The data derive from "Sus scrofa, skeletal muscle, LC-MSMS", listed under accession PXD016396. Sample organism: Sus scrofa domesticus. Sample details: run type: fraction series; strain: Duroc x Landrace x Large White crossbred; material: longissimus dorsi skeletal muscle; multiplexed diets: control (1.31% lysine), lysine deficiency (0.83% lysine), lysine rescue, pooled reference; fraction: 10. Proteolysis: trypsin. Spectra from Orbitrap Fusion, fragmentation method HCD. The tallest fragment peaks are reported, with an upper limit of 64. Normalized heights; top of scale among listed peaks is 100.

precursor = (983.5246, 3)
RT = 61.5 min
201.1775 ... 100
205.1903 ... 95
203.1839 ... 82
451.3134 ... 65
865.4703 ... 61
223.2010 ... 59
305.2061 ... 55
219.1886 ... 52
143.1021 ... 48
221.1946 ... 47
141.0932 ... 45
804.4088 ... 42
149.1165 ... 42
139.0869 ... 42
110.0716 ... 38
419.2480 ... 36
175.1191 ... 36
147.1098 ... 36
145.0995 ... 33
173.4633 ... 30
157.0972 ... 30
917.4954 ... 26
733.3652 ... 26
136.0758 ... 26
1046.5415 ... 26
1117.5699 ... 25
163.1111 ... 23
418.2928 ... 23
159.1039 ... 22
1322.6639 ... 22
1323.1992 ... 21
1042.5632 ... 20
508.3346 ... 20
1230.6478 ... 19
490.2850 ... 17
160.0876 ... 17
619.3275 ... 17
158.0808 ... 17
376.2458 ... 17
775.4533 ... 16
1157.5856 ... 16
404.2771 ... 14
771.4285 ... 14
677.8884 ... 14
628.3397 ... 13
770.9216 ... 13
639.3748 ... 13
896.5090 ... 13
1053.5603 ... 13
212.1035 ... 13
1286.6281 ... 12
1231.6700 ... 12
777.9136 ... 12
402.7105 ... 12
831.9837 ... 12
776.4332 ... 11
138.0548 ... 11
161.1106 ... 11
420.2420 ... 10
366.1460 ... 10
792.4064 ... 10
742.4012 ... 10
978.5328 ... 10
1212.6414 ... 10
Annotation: 136.0758: imm Y | 419.2480: b1 | 451.3134: y1 | 490.2850: b2 | 508.3346: y2 | 619.3275: b3 | 639.3748: y3 | 733.3652: b4 | 804.4088: b5 | 831.9837: b10^2+ | 865.4703: y5 | 896.5090: b11^2+ | 917.4954: b6 | 1042.5632: b13^2+ | 1046.5415: b7 | 1117.5699: b8 | 1157.5856: y7 | 1212.6414: b9-H2O | 1230.6478: b9 | 1286.6281: y8
Best candidate: (+304.21)-NAENAIEALK(+304.21)EYEPEMGK(+304.21), probability 99%
Modifications: an iTRAQ 8-plex tag on the N-terminus, an iTRAQ 8-plex tag on K10 and an iTRAQ 8-plex tag on K18 | Formula: C108[13C]21H210N31[15N]3O41S | Calculated monoisotopic mass: 2947.5729 Da | Precursor error: -7.1 ppm | Explained intensity: 28% | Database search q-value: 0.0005 | Order not fixed by the main ion series: Y12-E13, P14-E15